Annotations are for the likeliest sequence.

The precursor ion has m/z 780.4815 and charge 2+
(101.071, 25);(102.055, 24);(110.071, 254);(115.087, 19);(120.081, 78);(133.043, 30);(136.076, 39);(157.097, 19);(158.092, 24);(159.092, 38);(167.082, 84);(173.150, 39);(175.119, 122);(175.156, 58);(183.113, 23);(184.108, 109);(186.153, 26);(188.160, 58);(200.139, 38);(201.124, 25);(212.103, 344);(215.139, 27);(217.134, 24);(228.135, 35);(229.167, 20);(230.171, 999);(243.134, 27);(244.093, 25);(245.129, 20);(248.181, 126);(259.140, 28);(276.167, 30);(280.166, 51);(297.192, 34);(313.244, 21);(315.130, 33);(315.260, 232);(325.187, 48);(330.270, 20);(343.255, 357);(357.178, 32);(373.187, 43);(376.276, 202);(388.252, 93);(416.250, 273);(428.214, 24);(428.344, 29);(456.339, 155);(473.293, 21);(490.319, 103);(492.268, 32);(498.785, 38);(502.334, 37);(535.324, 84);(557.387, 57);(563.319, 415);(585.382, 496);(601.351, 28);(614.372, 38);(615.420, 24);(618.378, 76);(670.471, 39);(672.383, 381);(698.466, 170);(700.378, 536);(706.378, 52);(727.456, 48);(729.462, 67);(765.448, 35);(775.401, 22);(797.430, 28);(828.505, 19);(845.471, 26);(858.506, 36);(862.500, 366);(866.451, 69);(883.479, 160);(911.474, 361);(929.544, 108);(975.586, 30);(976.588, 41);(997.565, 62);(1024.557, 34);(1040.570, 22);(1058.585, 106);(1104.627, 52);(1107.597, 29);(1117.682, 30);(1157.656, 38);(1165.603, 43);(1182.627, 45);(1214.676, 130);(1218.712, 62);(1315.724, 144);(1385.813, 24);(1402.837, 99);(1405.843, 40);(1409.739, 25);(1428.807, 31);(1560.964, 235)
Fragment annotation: y1 376.276, y2 490.319, y3 618.378, y4 765.448, y5 862.500, y6 975.586, y7 1104.627, b1 343.255, b2 456.339, b3 585.382, b4 698.466, y2-NH3 473.293, y3-NH3 601.351, y5-NH3 845.471, a1 315.260, a2 428.344, a3 557.387, a4 670.471, internal PFQ 373.187, Imm-Q 101.071, Imm-E 102.055, Imm-F 120.081, intact tag 230.171
Possible sequences:
1. (tmt)-IIELPFQNK(tmt), probability 99%
Modifications: a TMT 6/10/11-plex tag on the N-terminus and a TMT 6/10/11-plex tag on K9 | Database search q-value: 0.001 | Protein: Serpin B5 (SERPINB5, P36952) | Position in protein: 216-224 | Protein's organism: Homo sapiens | Residues whose order the peaks leave open: none

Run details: Species: Homo sapiens. Conditions of this sample: material: esophageal biopsy; multiplexed: Barrett's esophagus, paired adjacent normal and non-Barrett's control biopsies. Peptides were generated by digestion with trypsin. Spectra were acquired on Q Exactive HF-X. Peaks come from MaxQuant's processed lists, in which most multiply charged fragments are given as 1+.